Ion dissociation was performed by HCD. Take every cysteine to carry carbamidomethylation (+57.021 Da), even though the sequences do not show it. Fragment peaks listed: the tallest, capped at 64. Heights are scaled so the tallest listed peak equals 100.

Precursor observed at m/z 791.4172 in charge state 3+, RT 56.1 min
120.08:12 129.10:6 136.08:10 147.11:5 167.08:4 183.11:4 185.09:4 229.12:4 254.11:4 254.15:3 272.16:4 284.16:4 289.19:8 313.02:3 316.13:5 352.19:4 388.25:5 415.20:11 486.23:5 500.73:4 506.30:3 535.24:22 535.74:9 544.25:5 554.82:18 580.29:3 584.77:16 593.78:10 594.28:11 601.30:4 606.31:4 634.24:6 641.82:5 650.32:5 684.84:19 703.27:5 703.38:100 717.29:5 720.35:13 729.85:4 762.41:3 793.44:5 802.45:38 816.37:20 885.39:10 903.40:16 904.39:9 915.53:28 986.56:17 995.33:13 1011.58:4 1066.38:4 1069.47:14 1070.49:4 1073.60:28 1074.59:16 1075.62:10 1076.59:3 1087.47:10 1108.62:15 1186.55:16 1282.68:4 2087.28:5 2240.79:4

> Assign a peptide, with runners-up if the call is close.
- PN(deam)HGFYVSPSVLSALVPSMVAAK - 0.99

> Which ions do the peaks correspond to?
m/z 703.38: y7
m/z 802.45: y8
m/z 915.53: y9
m/z 1073.60: y11
m/z 535.24: b10-18^2
m/z 816.37: b7
m/z 684.84: b13-18^2
m/z 986.56: y10
m/z 584.77: b11-18^2
m/z 903.40: b8
m/z 1186.55: b11
m/z 1069.47: b10-18
m/z 720.35: b14-18^2
m/z 120.08: F immonium
m/z 594.28: b11^2 M+1
m/z 415.20: internal-VPSM
m/z 885.39: b8-18
m/z 593.78: b11^2
m/z 136.08: Y immonium
m/z 1087.47: b10
m/z 535.74: b10-17^2
m/z 289.19: y3
m/z 129.10: y1-18
m/z 388.25: y4
m/z 650.32: b12^2
m/z 717.29: b6
m/z 316.13: internal-PSM
m/z 147.11: y1
m/z 544.25: b10^2
m/z 284.16: internal-VSP
m/z 272.16: y3-17
m/z 185.09: a2
m/z 500.73: b9^2
m/z 352.19: y7^2

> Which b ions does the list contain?
b6, b7, b8, b9, b10, b11 and b12.

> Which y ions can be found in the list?
y1, y3, y4, y7, y8, y9, y10 and y11.